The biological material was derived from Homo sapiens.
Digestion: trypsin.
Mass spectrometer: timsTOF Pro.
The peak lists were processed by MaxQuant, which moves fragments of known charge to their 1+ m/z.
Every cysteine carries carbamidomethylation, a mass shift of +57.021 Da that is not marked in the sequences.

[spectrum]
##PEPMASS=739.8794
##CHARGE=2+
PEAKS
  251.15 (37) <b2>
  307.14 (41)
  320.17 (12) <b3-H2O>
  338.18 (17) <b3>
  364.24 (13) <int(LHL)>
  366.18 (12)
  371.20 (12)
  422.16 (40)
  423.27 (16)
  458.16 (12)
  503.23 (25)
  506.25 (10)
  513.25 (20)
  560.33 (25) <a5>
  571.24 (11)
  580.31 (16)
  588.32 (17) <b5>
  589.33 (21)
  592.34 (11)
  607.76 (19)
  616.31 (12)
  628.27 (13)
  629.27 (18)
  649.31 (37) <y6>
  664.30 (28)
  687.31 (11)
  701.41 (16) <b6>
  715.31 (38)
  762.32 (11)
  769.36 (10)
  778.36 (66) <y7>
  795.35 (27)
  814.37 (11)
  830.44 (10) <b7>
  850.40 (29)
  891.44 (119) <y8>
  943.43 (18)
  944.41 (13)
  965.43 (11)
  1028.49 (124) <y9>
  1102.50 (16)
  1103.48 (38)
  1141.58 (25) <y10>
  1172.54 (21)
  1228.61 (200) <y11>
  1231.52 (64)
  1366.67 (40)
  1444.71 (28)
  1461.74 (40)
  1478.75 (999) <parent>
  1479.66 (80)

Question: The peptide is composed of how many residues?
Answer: Peptide length = 13 residues.

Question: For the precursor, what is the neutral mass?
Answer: 1477.744 Da, the result of (m/z minus 1.00728) times 2.

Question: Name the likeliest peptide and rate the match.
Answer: LHSLHLEGSCLGR
Assignment confidence: 99%

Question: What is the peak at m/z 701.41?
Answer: Assignment for m/z 701.41: b6, i.e. the first 6 residues (LHSLHL), charge 1+.

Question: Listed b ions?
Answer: b2, b3, b5, b6 and b7.

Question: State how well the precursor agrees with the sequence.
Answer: The computed m/z is 739.8803; the error is therefore -1.2 ppm.